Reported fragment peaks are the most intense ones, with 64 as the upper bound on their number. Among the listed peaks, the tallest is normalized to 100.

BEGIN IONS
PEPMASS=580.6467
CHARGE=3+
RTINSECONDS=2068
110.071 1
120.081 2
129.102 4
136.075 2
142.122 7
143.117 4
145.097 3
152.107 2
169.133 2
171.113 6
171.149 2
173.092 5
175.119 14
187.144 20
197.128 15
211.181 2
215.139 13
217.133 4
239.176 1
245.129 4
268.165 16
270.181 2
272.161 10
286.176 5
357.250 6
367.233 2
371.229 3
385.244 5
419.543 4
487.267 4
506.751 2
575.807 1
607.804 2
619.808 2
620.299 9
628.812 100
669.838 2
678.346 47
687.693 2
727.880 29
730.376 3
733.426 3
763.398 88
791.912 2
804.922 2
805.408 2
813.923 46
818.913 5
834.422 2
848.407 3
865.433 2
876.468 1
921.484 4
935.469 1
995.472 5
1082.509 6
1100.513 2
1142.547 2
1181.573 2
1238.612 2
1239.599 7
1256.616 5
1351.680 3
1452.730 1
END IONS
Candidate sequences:
1) ITAVVPFFGYARQDR (near certain)
Modifications: none | Elemental formula: C81H122N22O21 | Theoretical neutral mass: 1738.9155 Da | Bonds covered: 8 of 14 | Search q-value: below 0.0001 | Species: Akkermansia muciniphila | Order not shown by the fragments: P6-F7, G9-D14
Interpreted peaks:
mz,ion
175.119,y1
865.433,y7
506.751,y8^2
1256.616,y10
628.812,y10^2
678.346,y11^2
727.880,y12^2
763.398,y13^2
813.923,y14^2
215.139,b2
286.176,b3
385.244,b4
848.407,y7-NH3
995.472,y8-NH3
1142.547,y9-NH3
1238.612,y10-H2O
1239.599,y10-NH3
619.808,y10-H2O^2
620.299,y10-NH3^2
669.838,y11-NH3^2
804.922,y14-H2O^2
805.408,y14-NH3^2
197.128,b2-H2O
268.165,b3-H2O
367.233,b4-H2O
187.144,a2
357.250,a4
143.117,int. AV-CO
145.097,int. TA-CO
171.113,int. AV
173.092,int. TA
217.133,int. PF-CO
245.129,int. PF
270.181,int. AVV
272.161,int. TAV
371.229,int. TAVV
120.081,imm F
136.075,imm Y

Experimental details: Sample from Akkermansia muciniphila ATCC BAA-835. Sample conditions: strain: MucT (ATCC BAA-835); material: cells; medium: basal medium; treatment: vehicle control; time: 21 h. Digest: trypsin. The mass spectrometer used was Orbitrap Exploris 480, with HCD as the fragmentation method.